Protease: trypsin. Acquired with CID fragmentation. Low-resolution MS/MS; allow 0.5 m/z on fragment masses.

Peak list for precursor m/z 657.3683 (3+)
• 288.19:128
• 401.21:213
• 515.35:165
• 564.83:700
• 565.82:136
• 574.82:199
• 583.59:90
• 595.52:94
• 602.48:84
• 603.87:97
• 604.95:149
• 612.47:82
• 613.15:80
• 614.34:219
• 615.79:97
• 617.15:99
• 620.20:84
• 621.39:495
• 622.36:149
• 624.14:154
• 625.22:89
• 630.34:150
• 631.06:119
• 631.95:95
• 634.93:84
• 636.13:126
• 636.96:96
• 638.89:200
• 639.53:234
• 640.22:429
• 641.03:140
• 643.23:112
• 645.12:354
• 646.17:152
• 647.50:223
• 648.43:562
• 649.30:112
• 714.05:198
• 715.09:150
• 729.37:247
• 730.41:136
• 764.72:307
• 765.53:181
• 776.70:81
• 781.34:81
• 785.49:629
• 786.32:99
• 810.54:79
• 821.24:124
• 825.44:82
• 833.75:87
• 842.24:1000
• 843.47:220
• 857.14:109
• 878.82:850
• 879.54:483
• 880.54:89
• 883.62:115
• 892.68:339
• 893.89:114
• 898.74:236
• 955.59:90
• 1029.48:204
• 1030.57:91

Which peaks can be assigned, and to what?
{"842.24": "b16^2", "564.83": "b11^2", "785.49": "b15^2", "621.39": "b12^2", "892.68": "y16^2", "729.37": "y6", "898.74": "b17^2", "614.34": "y5", "401.21": "y3", "1029.48": "b10", "515.35": "b10^2", "730.41": "y6 iso1", "288.19": "y2", "857.14": "y15^2", "1030.57": "b10 iso1", "825.44": "y7-17", "612.47": "b12-18^2"}

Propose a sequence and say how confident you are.
* SVASSQLDQLVLDNVILR 0.99

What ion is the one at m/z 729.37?
At m/z 729.37: y6, corresponding to the last 6 residues (DNVILR), charge 1+.

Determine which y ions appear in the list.
y2, y3, y5, y6, y15 and y16.

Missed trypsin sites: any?
No, none.